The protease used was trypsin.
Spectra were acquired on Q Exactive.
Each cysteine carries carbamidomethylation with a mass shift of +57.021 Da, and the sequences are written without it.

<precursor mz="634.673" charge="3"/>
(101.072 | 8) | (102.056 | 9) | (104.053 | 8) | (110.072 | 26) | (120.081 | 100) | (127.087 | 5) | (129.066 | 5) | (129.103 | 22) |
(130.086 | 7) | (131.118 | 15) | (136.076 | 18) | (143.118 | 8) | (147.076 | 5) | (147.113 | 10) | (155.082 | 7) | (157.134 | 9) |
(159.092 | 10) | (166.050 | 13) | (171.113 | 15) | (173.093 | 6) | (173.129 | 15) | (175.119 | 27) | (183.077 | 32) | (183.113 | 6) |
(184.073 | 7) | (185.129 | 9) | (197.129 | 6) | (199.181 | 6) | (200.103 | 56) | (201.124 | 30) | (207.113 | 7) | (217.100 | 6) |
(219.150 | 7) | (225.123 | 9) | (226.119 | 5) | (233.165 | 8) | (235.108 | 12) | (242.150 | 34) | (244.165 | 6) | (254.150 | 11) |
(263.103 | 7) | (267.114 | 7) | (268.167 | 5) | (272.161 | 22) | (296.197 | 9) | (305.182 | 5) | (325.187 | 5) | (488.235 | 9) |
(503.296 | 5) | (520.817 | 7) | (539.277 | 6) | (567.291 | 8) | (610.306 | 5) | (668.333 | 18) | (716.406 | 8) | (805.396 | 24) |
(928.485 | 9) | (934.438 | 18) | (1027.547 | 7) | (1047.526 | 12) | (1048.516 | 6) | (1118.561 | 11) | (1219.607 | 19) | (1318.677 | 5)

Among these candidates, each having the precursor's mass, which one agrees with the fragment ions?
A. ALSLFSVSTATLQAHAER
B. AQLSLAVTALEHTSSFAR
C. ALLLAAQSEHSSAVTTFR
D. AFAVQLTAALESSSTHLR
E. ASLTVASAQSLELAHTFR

B, i.e. AQLSLAVTALEHTSSFAR. Number of matched b and y ions: 3 for A, 11 for B, 2 for C, 1 for D and 2 for E.

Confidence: 99%
Peaks accounted for: 120.081 is imm F, 200.103 is b2, 242.150 is QL internal, 183.077 is b2-17, 201.124 is LS internal, 175.119 is y1, 110.072 is imm H, 805.396 is y7, 272.161 is SLA internal, 1219.607 is y11, 934.438 is y8, 668.333 is y6, 173.129 is LS-28 internal, 171.113 is AV internal, 1047.526 is y9, 235.108 is SF internal, 1118.561 is y10, 254.150 is SLA-18 internal, 185.129 is LA internal, 157.134 is LA-28 internal, 102.056 is imm E, 143.118 is AV-28 internal, 101.072 is imm Q, 567.291 is y5, 155.082 is TA-18 internal, 207.113 is SF-28 internal, 183.113 is LS-18 internal, 173.093 is TA internal, 610.306 is y11^2+, 1318.677 is y12